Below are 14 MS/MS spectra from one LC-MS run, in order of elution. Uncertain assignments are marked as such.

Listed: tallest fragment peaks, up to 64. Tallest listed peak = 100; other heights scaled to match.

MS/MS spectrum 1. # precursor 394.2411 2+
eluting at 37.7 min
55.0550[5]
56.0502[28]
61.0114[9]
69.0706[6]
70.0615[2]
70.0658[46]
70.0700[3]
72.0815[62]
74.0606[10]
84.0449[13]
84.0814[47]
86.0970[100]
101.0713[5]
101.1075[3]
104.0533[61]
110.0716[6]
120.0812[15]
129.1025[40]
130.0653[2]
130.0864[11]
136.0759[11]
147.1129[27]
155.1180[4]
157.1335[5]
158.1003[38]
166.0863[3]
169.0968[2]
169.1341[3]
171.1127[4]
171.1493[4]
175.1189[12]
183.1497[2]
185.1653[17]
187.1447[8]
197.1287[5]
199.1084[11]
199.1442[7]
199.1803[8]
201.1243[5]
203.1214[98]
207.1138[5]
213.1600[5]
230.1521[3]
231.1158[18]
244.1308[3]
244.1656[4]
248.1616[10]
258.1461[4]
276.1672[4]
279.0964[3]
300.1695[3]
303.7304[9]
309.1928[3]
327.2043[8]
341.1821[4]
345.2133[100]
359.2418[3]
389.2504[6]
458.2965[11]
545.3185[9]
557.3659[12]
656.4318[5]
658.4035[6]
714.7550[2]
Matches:
1. MVVIPTK [99%]
Mass error: +0.4 ppm
Intensity explained: 73%
Backbone bonds with an ion: 6 of 6
From protein: MMPL family protein (FTRO_0061000, A0A3F3HG23)
Protein positions: 520-526
Taxon: Fructobacillus tropaeoli
Annotation: {"70.0658": "P immonium", "72.0815": "V immonium", "74.0606": "T immonium", "84.0814": "K-NH3 immonium", "86.0970": "L/I immonium", "101.1075": "K immonium", "104.0533": "M immonium", "129.1025": "y1-H2O", "130.0864": "y1-NH3", "147.1129": "y1", "171.1127": "PT-CO internal", "171.1493": "VV-CO internal", "185.1653": "VI-CO internal", "199.1084": "PT internal", "199.1442": "VV internal", "203.1214": "a2", "213.1600": "VI internal", "230.1521": "y2-H2O", "231.1158": "b2", "248.1616": "y2", "327.2043": "y3-H2O", "345.2133": "y3", "458.2965": "y4", "557.3659": "y5", "656.4318": "y6"}

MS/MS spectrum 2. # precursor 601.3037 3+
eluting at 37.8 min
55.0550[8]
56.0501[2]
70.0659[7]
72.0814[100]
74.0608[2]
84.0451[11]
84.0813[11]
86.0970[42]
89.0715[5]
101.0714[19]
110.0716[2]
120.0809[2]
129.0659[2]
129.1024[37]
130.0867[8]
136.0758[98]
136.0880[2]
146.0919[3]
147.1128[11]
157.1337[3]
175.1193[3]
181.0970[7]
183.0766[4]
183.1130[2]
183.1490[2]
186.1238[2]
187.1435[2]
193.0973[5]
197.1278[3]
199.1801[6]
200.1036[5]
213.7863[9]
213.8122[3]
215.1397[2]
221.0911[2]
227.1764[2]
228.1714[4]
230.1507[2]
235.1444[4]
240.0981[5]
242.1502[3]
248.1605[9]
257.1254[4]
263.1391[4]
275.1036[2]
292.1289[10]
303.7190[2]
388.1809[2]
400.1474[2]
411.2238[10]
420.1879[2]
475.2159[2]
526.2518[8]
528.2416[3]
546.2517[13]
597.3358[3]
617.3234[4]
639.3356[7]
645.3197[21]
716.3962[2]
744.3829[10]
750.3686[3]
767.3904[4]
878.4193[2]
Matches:
1. KGSDSAVVYQQLDYTK [99%]
Mass error: -0.1 ppm
Intensity explained: 81%
Backbone bonds with an ion: 12 of 15
From protein: D-lactate dehydrogenase (FTRO_0060350, A0A3F3HFV6)
Protein positions: 44-59
Taxon: Fructobacillus tropaeoli
Annotation: {"72.0814": "V immonium", "74.0608": "y1++", "84.0451": "Q-NH3 immonium", "84.0813": "K-NH3 immonium", "86.0970": "L/I immonium", "101.0714": "Q immonium", "129.1024": "y1-H2O", "130.0867": "y1-NH3", "136.0758": "Y immonium", "147.1128": "y1", "186.1238": "b2", "230.1507": "y2-H2O", "235.1444": "VY-CO internal", "242.1502": "QL internal", "248.1605": "y2", "257.1254": "QQ internal", "263.1391": "VY internal", "292.1289": "YQ internal", "388.1809": "b4", "411.2238": "y3", "420.1879": "YQQ internal", "475.2159": "b5", "526.2518": "y4", "528.2416": "b6-H2O", "546.2517": "b6", "617.3234": "a7", "639.3356": "y5", "645.3197": "b7", "716.3962": "a8", "744.3829": "b8", "750.3686": "y6-NH3", "767.3904": "y6", "878.4193": "y7-NH3"}

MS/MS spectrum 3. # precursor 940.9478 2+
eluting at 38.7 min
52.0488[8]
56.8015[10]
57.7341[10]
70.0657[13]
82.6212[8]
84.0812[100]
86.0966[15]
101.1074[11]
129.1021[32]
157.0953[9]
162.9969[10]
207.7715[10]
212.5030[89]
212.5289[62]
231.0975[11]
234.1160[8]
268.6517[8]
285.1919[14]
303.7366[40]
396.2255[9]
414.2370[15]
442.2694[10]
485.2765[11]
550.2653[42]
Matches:
1. KGVEADSVTISEDYRPD [90%]
Mass error: +0.6 ppm
Intensity explained: 43%
Backbone bonds with an ion: 5 of 16
Annotation: {"70.0657": "P immonium", "84.0812": "K-NH3 immonium", "86.0966": "L/I immonium", "101.1074": "a1", "231.0975": "y2", "285.1919": "b3", "396.2255": "b4-H2O", "414.2370": "b4", "485.2765": "b5", "550.2653": "y4"}

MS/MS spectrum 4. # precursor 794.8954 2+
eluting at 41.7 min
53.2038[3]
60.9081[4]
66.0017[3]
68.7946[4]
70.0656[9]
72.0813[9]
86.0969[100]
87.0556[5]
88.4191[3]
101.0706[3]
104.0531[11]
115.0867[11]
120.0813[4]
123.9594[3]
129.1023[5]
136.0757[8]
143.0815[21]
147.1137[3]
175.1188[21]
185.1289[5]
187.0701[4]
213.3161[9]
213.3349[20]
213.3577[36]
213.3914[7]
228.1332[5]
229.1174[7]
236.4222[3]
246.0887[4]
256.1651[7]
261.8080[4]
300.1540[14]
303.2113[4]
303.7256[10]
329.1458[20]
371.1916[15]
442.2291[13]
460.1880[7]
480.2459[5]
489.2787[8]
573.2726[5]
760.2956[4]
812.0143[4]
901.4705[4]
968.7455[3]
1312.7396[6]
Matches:
1. AAIDAMNPLSDKADR with an M+1 precursor [99%]
Intensity explained: 57%
Backbone bonds with an ion: 8 of 14
From protein: Exopolysaccharide export protein/domain GumC/Wzc1 (GumC) (R53137_KAKDMLNK_00104, A0ABN9YNG7)
Protein positions: 3808-3822
Taxon: Fructobacillus tropaeoli
Annotation: {"70.0656": "P immonium", "86.0969": "L/I immonium", "87.0556": "N immonium", "104.0531": "M immonium", "115.0867": "a2", "143.0815": "b2", "175.1188": "y1", "185.1289": "AI internal", "187.0701": "DA internal", "229.1174": "ID internal", "246.0887": "MN internal", "256.1651": "b3", "300.1540": "AID internal", "371.1916": "b4", "442.2291": "b5", "489.2787": "y4", "573.2726": "b6", "901.4705": "y8"}

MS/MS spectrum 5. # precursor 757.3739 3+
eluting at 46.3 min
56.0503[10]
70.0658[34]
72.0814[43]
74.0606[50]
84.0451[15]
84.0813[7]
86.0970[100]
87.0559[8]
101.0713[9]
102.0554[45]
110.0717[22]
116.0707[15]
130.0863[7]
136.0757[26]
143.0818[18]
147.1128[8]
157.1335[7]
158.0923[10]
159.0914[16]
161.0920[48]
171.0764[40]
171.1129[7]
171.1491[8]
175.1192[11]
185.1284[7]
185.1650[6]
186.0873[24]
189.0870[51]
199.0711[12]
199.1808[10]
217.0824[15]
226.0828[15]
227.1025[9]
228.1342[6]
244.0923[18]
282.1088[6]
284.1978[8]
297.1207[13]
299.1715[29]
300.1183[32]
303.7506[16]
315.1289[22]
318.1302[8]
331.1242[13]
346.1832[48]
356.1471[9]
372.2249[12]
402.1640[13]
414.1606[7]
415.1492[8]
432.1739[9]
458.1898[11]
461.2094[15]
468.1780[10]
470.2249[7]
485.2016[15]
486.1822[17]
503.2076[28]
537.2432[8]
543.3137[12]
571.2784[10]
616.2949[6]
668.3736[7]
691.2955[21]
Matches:
1. TSENAIIGLNDHTLVTEDNGR with an M+1 precursor [98%]
Intensity explained: 76%
Backbone bonds with an ion: 10 of 20
From protein: UPF0374/DUF402 family (YgaC) (FTRO_0030300, A0A3F3H9L7)
Protein positions: 39-59
Taxon: Fructobacillus tropaeoli
Annotation: {"72.0814": "V immonium", "74.0606": "a1", "84.0451": "E-H2O immonium", "86.0970": "L/I immonium", "87.0559": "N immonium", "102.0554": "E immonium", "110.0717": "H immonium", "157.1335": "AI-CO internal", "158.0923": "y1-NH3", "161.0920": "a2", "171.0764": "b2-H2O", "171.1129": "IG internal", "175.1192": "y1", "185.1284": "AI internal", "186.0873": "NA internal", "189.0870": "b2", "199.0711": "SE-H2O internal", "217.0824": "SE internal", "226.0828": "EN-H2O internal", "228.1342": "LN internal", "244.0923": "EN internal", "284.1978": "IIG internal", "297.1207": "ENA-H2O internal", "299.1715": "NAI internal", "300.1183": "b3-H2O", "315.1289": "ENA internal", "318.1302": "b3", "331.1242": "SEN internal", "346.1832": "y3", "402.1640": "SENA internal", "414.1606": "b4-H2O", "415.1492": "b4-NH3", "432.1739": "b4", "461.2094": "y4", "485.2016": "b5-H2O", "486.1822": "b5-NH3", "503.2076": "b5", "571.2784": "y10++", "616.2949": "b6", "691.2955": "y6"}

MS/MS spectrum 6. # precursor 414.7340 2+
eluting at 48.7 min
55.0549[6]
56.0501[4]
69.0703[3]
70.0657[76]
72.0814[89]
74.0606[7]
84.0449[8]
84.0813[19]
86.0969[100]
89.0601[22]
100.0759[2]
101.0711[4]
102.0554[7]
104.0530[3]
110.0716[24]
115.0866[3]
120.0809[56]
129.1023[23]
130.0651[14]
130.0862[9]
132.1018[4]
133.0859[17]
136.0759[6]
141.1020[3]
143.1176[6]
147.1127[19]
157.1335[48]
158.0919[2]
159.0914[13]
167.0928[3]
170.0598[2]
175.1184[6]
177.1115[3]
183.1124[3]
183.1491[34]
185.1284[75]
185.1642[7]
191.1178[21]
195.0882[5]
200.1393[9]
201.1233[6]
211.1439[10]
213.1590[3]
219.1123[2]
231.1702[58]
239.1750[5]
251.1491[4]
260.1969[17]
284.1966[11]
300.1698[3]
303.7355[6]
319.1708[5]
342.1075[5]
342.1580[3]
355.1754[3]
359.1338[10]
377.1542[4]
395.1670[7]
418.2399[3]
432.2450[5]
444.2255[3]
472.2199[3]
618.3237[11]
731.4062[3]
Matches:
1. PLWGDLK [35%]
2. PIWGDLK [35%]
Annotation (best match): {"70.0657": "P immonium", "84.0813": "K-NH3 immonium", "86.0969": "L/I immonium", "129.1023": "y1-H2O", "130.0862": "y1-NH3", "147.1127": "y1", "159.0914": "W immonium", "183.1491": "a2", "211.1439": "b2", "260.1969": "y2", "359.1338": "WGD internal", "432.2450": "y4", "472.2199": "LWGD internal", "618.3237": "y5", "731.4062": "y6"}

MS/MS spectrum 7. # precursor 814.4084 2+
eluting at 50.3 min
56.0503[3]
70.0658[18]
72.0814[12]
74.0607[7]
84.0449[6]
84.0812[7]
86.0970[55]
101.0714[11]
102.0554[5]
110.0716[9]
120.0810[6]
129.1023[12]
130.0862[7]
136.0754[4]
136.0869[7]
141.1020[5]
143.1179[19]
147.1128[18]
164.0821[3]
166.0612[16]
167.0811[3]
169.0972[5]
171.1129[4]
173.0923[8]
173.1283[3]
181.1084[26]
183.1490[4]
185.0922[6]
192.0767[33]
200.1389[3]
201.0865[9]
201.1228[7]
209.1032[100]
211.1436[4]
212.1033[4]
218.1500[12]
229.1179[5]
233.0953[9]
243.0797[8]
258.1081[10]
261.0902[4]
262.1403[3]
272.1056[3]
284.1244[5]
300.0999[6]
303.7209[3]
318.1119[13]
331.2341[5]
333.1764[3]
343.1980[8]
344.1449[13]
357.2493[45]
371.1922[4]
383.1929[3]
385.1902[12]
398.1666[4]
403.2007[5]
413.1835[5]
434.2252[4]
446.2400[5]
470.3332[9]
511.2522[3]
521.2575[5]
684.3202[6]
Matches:
1. EMGIQTVAIYSTADK with an M+1 precursor [99%]
Intensity explained: 32%
Backbone bonds with an ion: 8 of 14
Annotation: {"72.0814": "V immonium", "74.0607": "T immonium", "84.0449": "E-H2O immonium", "84.0812": "K-NH3 immonium", "86.0970": "L/I immonium", "101.0714": "Q immonium", "102.0554": "a1", "129.1023": "y1-H2O", "130.0862": "y1-NH3", "136.0754": "Y immonium", "147.1128": "y1", "233.0953": "a2", "243.0797": "b2-H2O", "261.0902": "b2", "262.1403": "y2", "300.0999": "b3-H2O", "318.1119": "b3", "333.1764": "y3", "343.1980": "IQT internal", "413.1835": "b4-H2O", "434.2252": "y4", "521.2575": "y5", "684.3202": "y6"}

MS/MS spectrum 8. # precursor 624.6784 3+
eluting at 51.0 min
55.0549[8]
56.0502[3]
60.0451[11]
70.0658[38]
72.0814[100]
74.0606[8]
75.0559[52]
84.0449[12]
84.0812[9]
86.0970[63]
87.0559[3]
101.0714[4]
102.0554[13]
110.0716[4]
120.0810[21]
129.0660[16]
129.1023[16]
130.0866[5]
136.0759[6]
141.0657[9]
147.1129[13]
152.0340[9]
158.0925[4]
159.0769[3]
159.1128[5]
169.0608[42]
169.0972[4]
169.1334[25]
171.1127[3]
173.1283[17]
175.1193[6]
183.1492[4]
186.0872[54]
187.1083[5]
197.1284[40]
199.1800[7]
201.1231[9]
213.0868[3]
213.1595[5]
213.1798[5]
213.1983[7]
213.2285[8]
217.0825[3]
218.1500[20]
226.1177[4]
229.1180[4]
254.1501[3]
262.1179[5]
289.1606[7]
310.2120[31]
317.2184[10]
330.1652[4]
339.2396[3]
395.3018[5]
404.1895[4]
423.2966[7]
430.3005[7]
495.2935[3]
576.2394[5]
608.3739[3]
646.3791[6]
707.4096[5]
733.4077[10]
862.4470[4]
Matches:
1. GQPVLLGTGSVESSELVAK with an M+1 precursor [99%]
Intensity explained: 74%
Backbone bonds with an ion: 10 of 18
From protein: Protein translocase subunit SecA (secA, A0ABM9MYS3)
Protein positions: 459-477
Taxon: Fructobacillus tropaeoli
Annotation: {"60.0451": "S immonium", "70.0658": "P immonium", "72.0814": "V immonium", "74.0606": "y1++", "84.0449": "E-H2O immonium", "84.0812": "K-NH3 immonium", "86.0970": "L/I immonium", "101.0714": "Q immonium", "102.0554": "E immonium", "129.1023": "y1-H2O", "130.0866": "y1-NH3", "141.0657": "GT-H2O internal", "147.1129": "y1", "158.0925": "a2", "159.0769": "GT internal", "159.1128": "y3++", "169.0608": "b2-NH3", "169.0972": "SV-H2O internal", "169.1334": "PV-CO internal", "171.1127": "LG internal", "186.0872": "b2", "187.1083": "SV internal", "197.1284": "PV internal", "201.1231": "y2-NH3", "213.1595": "VL internal", "217.0825": "ES internal", "218.1500": "y2", "226.1177": "QP internal", "229.1180": "VE internal", "310.2120": "PVL internal", "317.2184": "y3", "330.1652": "SEL internal", "423.2966": "PVLL internal", "430.3005": "y4", "495.2935": "b5", "608.3739": "b6", "646.3791": "y6", "733.4077": "y7", "862.4470": "y8"}

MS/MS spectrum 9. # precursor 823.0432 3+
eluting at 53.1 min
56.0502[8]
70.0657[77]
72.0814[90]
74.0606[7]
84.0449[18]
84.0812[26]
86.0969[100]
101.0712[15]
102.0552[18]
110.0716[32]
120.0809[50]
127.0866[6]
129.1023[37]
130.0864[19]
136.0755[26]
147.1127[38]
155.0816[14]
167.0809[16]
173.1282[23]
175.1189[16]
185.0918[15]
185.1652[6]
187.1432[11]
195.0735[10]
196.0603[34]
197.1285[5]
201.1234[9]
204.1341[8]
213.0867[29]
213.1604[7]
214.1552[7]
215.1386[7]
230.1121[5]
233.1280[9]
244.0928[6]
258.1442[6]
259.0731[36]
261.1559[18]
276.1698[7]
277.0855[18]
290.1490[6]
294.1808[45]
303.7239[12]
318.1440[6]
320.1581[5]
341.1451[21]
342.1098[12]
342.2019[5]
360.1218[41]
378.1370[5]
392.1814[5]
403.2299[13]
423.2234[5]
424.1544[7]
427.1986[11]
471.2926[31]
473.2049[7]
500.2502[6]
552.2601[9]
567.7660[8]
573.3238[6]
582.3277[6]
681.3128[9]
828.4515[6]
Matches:
1. EM[Oxidation]TLNDGHTFVAPDQLEEEFK with an M+1 precursor [90%]
Intensity explained: 68%
Backbone bonds with an ion: 8 of 20
From protein: Threonine--tRNA ligase (thrS, A0A3F3GWV5)
Protein positions: 384-404
Taxon: Fructobacillus tropaeoli
Annotation: {"70.0657": "P immonium", "72.0814": "V immonium", "74.0606": "y1++", "84.0449": "E-H2O immonium", "84.0812": "K-NH3 immonium", "86.0969": "L/I immonium", "101.0712": "Q immonium", "102.0552": "a1", "110.0716": "H immonium", "120.0809": "F immonium", "129.1023": "y1-H2O", "130.0864": "y1-NH3", "147.1127": "y1", "187.1432": "TL-CO internal", "197.1285": "TL-H2O internal", "213.0867": "b2-CH4SO", "215.1386": "TL internal", "244.0928": "DQ internal", "259.0731": "b2-H2O", "276.1698": "y2-H2O", "277.0855": "b2", "294.1808": "y2", "341.1451": "PDQ internal", "360.1218": "b3-H2O", "378.1370": "b3", "423.2234": "y3", "424.1544": "NDGH internal", "473.2049": "b4-H2O", "552.2601": "y4", "567.7660": "y9++", "681.3128": "y5"}

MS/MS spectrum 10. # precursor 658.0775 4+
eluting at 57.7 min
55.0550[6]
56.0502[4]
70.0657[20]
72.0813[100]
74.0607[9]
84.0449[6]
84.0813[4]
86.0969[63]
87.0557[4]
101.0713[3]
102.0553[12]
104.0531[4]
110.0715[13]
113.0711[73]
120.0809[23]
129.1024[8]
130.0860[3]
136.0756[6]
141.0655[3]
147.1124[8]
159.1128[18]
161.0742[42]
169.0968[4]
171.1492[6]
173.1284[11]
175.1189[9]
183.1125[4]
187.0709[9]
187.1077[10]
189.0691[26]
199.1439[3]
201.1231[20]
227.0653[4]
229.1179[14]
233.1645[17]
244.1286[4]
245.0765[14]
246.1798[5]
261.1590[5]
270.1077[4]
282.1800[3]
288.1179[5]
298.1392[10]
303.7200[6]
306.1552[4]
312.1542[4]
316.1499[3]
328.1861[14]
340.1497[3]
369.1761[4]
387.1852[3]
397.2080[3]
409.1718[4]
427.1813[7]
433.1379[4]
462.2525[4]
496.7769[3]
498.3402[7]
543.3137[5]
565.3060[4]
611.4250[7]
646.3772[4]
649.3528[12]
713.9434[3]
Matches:
1. GMEDISVGETVVDPAHHDELPLLR [80%]
Annotation: {"70.0657": "P immonium", "72.0813": "V immonium", "74.0607": "T immonium", "84.0449": "E-H2O immonium", "86.0969": "L/I immonium", "102.0553": "E immonium", "104.0531": "M immonium", "110.0715": "H immonium", "159.1128": "SV-CO internal", "161.0742": "a2", "169.0968": "PA internal", "171.1492": "VV-CO internal", "173.1284": "IS-CO internal", "175.1189": "y1", "183.1125": "IS-H2O internal", "187.0709": "GE internal", "187.1077": "SV internal", "189.0691": "b2", "199.1439": "VV internal", "201.1231": "IS internal", "227.0653": "ED-H2O internal", "229.1179": "DI internal", "244.1286": "SVG internal", "245.0765": "ED internal", "270.1077": "GET-H2O internal", "288.1179": "GET internal", "298.1392": "DIS-H2O internal", "306.1552": "PAH internal", "312.1542": "VDP internal", "316.1499": "DIS internal", "387.1852": "VGET internal", "433.1379": "b4", "496.7769": "y8++", "498.3402": "y4", "565.3060": "y9++", "611.4250": "y5", "649.3528": "y11++"}

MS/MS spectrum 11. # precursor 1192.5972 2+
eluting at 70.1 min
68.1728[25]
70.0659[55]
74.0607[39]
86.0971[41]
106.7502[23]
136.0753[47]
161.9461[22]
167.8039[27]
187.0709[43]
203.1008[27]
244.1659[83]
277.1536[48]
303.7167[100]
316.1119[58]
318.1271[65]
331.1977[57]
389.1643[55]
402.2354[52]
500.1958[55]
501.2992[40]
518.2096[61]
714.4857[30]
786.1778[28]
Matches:
1. TTDAEIDYFNQIASQLAVASPK with an M+2 precursor [90%]
Intensity explained: 72%
Backbone bonds with an ion: 8 of 21
From protein: Rqc2 homolog RqcH (rqcH, A0ABN9YR85)
Protein positions: 391-412
Taxon: Fructobacillus tropaeoli
Annotation: {"70.0659": "P immonium", "74.0607": "a1", "86.0971": "L/I immonium", "136.0753": "Y immonium", "187.0709": "DA internal", "203.1008": "b2", "244.1659": "y2", "316.1119": "DAE internal", "318.1271": "b3", "331.1977": "y3", "389.1643": "b4", "402.2354": "y4", "500.1958": "b5-H2O", "501.2992": "y5", "518.2096": "b5"}

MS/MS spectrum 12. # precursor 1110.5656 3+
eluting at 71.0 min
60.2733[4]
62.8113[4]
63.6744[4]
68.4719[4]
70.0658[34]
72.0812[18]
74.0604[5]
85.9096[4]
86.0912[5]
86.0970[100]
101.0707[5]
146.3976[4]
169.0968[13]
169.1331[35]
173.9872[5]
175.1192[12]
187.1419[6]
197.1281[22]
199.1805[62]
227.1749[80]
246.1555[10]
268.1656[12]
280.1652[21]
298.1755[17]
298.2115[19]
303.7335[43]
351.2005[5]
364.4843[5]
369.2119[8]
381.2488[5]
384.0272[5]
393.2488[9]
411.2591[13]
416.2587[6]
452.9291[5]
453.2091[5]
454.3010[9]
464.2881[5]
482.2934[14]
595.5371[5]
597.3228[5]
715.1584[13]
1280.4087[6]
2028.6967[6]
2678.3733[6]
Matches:
1. IIAPVTLADESITAAGSTITDDVDFHQMGIAR with an M+1 precursor [60%]
Annotation: {"70.0658": "P immonium", "72.0812": "V immonium", "74.0604": "T immonium", "86.0970": "L/I immonium", "101.0707": "Q immonium", "169.0968": "AP internal", "169.1331": "PV-CO internal", "175.1192": "y1", "197.1281": "PV internal", "199.1805": "a2", "227.1749": "b2", "246.1555": "y2", "268.1656": "APV internal", "280.1652": "PVT-H2O internal", "298.1755": "PVT internal", "298.2115": "b3", "369.2119": "APVT internal", "381.2488": "IAPV internal", "411.2591": "PVTL internal", "416.2587": "y4", "482.2934": "PVTLA internal", "597.3228": "PVTLAD internal"}

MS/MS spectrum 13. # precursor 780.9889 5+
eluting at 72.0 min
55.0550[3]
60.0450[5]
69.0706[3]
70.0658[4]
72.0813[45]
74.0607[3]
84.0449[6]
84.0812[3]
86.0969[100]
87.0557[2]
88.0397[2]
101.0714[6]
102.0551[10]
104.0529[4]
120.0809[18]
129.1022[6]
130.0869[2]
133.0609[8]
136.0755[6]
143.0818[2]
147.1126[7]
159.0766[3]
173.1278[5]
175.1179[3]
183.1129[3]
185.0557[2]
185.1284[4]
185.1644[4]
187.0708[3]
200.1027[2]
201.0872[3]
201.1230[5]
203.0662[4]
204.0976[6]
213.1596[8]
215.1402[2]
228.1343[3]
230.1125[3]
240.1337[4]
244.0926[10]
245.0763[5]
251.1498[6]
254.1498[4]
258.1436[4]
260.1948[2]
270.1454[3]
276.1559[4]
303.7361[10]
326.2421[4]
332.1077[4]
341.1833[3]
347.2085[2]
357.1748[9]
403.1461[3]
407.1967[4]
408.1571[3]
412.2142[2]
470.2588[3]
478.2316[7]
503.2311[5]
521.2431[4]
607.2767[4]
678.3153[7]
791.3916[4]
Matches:
1. LHEMSHTVSTKDEIAQIASISAASDEVGSLIAEAMEK with an M+2 precursor [60%]
Annotation: {"60.0450": "S immonium", "72.0813": "V immonium", "74.0607": "y1++", "84.0449": "E-H2O immonium", "84.0812": "K-NH3 immonium", "86.0969": "L/I immonium", "88.0397": "D immonium", "101.0714": "Q immonium", "102.0551": "E immonium", "104.0529": "M immonium", "129.1022": "y1-H2O", "130.0869": "y1-NH3", "143.0818": "AA internal", "147.1126": "y1", "159.0766": "AS internal", "173.1278": "TV-CO internal", "183.1129": "TV-H2O internal", "185.0557": "SD-H2O internal", "185.1284": "IA internal", "200.1027": "AQ internal", "201.0872": "AE internal", "201.1230": "TV internal", "203.0662": "SD internal", "204.0976": "y3++", "230.1125": "SAA internal", "245.0763": "DE internal", "251.1498": "b2", "258.1436": "y2-H2O", "276.1559": "y2", "332.1077": "SDE internal", "403.1461": "ASDE internal", "407.1967": "y3", "478.2316": "y4", "607.2767": "y5", "678.3153": "y6", "791.3916": "y7"}

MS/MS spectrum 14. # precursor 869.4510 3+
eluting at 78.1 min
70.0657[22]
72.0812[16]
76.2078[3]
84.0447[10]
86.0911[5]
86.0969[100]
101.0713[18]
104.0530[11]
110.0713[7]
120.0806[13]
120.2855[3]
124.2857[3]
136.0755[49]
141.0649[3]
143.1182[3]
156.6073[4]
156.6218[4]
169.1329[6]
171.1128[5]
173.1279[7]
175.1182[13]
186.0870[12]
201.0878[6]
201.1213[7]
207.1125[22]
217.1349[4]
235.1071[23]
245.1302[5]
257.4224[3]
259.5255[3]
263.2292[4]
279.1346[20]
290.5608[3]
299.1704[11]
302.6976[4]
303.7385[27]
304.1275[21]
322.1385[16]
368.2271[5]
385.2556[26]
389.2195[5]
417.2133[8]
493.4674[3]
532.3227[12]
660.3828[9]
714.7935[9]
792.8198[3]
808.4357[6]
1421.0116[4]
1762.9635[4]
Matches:
1. YASLPSHEGLLGQLMAEFQFPIR with an M+2 precursor [90%]
Intensity explained: 75%
Backbone bonds with an ion: 6 of 22
From protein: Large ribosomal subunit protein uL10 (rplJ, A0A3F3HHF4)
Protein positions: 127-149
Taxon: Fructobacillus tropaeoli
Annotation: {"70.0657": "P immonium", "84.0447": "E-H2O immonium", "86.0969": "L/I immonium", "101.0713": "Q immonium", "104.0530": "M immonium", "110.0713": "H immonium", "120.0806": "F immonium", "136.0755": "Y immonium", "143.1182": "GL-CO internal", "171.1128": "GL internal", "173.1279": "SL-CO internal", "175.1182": "y1", "186.0870": "GQ internal", "201.0878": "AE internal", "201.1213": "SL internal", "207.1125": "a2", "217.1349": "LM-CO internal", "235.1071": "b2", "245.1302": "LM internal", "299.1704": "LGQ internal", "304.1275": "b3-H2O", "322.1385": "b3", "368.2271": "y3-NH3", "385.2556": "y3", "417.2133": "b4-H2O", "532.3227": "y4", "660.3828": "y5"}

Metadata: Origin (species): Fructobacillus tropaeoli. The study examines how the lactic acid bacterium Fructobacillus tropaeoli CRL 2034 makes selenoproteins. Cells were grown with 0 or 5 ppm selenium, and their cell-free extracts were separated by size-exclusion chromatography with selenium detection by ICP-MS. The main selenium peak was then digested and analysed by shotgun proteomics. Experimental condition: strain: CRL 2034; material: cell-free extract; medium: MRSf; time: 24 h growth; extract: size-exclusion chromatography selenium peak fraction, trypsin digest. Enzymatic digestion was performed using trypsin. Precursors were fragmented using HCD; instrument: Q Exactive HF.